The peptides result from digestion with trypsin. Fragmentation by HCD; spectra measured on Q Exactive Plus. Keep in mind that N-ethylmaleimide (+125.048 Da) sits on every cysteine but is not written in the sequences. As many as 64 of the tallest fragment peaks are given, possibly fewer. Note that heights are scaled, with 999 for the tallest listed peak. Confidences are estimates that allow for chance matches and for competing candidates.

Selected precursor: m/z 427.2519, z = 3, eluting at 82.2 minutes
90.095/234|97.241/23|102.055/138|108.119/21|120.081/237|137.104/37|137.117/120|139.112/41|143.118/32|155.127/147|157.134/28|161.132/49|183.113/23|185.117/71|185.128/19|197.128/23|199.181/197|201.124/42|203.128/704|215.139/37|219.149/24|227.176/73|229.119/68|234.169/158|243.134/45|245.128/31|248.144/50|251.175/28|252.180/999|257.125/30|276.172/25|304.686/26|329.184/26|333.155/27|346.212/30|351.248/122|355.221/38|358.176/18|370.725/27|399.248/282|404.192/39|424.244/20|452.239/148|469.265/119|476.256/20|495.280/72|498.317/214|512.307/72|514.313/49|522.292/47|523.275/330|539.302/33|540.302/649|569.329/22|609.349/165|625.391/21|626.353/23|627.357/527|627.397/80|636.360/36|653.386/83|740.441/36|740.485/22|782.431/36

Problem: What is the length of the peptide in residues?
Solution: Its length is 11 residues.

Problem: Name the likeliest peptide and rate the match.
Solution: K(+8.01)FANALEVFPK(+8.01), probability 0.99

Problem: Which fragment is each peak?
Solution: 102.055 imm. E; 120.081 imm. F; 137.117 y1-H2O; 155.127 y1; 157.134 int(AL-CO); 185.128 int(AL); 201.124 int(EV-CO); 215.139 int(LE-CO); 229.119 int(EV); 234.169 y2-H2O; 243.134 int(LE); 245.128 int(FP); 252.180 y2; 257.125 int(ANA); 333.155 int(FAN); 355.221 b3; 370.725 y6²⁺; 399.248 y3; 404.192 int(FANA); 452.239 b4-NH3; 469.265 b4; 498.317 y4; 512.307 a5; 522.292 b5-H2O; 523.275 b5-NH3; 540.302 b5; 609.349 y5-H2O; 625.391 a6; 627.357 y5; 636.360 b6-NH3; 653.386 b6; 740.441 y6; 782.431 b7

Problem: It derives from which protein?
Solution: T-complex protein 1 subunit theta (CCT8, Q7K3J0), residues 440 to 450.